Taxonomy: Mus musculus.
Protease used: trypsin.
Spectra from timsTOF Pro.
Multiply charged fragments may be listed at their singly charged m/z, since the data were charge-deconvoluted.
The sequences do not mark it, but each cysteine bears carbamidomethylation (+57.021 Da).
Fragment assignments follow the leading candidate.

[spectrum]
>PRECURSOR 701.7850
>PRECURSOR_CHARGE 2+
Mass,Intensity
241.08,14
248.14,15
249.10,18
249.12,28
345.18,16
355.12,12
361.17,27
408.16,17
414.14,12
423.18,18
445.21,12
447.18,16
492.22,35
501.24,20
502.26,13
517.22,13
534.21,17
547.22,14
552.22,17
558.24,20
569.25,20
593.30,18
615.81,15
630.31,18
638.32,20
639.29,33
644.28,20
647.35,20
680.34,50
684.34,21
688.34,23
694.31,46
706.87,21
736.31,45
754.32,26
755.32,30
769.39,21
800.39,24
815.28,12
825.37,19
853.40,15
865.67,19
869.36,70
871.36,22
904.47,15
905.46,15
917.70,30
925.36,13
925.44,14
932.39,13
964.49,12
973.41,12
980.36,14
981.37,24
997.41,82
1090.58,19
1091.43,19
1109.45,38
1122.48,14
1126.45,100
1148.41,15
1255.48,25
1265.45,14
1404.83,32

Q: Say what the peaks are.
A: {"y9+": 1126.45, "y8+": 997.41, "y7+": 869.36, "y6-H2O+": 736.31, "y9-NH3+": 1109.45, "y4+": 492.22, "y5+": 639.29, "a2+": 249.12, "y6+": 754.32, "y10+": 1255.48, "b4+": 534.21, "y3-H2O+": 345.18, "y8-NH3+": 980.36}

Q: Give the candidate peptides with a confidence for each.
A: {"FEEQDDFESEK": "99%"}

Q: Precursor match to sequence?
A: The calculated m/z is 701.7859, so the error is -1.3 ppm.

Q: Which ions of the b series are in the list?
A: b4.

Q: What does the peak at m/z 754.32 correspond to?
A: Identity of m/z 754.32: y6+ - the last 6 residues (DFESEK), charge 1+.